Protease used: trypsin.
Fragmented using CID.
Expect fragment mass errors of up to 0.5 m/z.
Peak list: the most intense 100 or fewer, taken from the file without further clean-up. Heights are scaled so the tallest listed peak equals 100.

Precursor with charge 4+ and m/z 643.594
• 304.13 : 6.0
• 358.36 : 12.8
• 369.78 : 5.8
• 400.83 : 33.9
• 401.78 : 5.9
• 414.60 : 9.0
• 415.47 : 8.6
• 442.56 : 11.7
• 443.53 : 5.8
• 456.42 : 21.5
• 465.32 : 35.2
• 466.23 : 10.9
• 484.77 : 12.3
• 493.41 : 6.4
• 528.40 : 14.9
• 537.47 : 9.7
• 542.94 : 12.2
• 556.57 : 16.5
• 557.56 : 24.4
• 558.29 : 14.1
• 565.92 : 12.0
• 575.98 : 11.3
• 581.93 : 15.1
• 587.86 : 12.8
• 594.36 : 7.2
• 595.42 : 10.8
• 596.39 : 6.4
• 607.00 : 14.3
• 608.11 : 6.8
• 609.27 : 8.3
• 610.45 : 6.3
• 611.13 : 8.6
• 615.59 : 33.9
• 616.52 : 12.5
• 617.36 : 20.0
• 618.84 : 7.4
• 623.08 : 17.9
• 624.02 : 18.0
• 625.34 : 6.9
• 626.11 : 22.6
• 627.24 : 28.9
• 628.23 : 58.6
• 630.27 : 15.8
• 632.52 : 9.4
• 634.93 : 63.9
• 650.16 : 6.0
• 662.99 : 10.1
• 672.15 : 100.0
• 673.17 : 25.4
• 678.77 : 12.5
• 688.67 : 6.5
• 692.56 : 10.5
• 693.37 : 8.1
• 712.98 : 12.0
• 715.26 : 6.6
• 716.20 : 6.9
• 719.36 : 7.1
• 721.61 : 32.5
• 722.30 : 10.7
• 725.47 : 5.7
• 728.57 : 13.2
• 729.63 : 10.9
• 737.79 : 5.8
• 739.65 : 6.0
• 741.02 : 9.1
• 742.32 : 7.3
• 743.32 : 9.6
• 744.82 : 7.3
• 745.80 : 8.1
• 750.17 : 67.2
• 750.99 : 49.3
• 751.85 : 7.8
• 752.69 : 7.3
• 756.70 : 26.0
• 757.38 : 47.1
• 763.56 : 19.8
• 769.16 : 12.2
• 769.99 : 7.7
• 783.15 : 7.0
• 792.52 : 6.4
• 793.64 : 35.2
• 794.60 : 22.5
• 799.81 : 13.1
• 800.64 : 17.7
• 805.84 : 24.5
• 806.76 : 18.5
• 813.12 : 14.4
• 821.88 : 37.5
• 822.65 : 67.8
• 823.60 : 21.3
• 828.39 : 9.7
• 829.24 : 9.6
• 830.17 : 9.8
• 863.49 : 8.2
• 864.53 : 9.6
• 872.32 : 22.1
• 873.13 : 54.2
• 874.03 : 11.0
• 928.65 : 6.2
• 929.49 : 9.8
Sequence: [+57.0215]-VFNHC[+57.0215]LTGSGVIDWLVSNKLVR
Chance of being right: 45%
Competing matches: VFNH[+57.0215]C[+57.0215]LTGSGVIDWLVSNKLVR 30%
Identified fragments for the first candidate:
y11^2 or b12^2: 672.15
y13^2: 750.17
y15^2: 821.88
y14^2: 793.64
b11^2 or y10^2: 615.59
y12^2: 721.61
b5^2: 358.36
b10^2: 565.92
b7 or y17^2: 929.49
b6: 828.39
b5: 715.26
b2: 304.13